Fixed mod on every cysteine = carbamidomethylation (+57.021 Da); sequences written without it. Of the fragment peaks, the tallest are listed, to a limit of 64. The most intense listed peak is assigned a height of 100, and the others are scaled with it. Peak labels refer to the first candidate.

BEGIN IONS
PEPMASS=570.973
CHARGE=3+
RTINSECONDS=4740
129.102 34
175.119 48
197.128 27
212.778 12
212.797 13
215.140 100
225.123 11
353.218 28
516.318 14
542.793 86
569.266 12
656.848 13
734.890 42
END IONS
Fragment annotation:
175.119	y1
516.318	y4
542.793	y9²⁺
656.848	y11²⁺
734.890	y13²⁺
225.123	b2-H2O
215.140	a2
569.266	PERAD internal
Suggested sequence: EIGVLDPERADLIDR [0.90]
Modified residues: none
Molecular formula: C73H123N21O26
Calculated monoisotopic mass: 1709.8948 Da
Matched intensity: 74%
Bonds covered: 5 of 14
Measured neutral mass: 1709.897 Da
Order not shown by the fragments: E1-I2, G3-V4, L5-D6, P7-D11, L12-D14

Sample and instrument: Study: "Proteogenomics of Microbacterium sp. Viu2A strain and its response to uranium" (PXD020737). The sample originates from Microbacterium sp. The sample: strain: Viu2A. Protease: trypsin. Acquired on Q Exactive HF.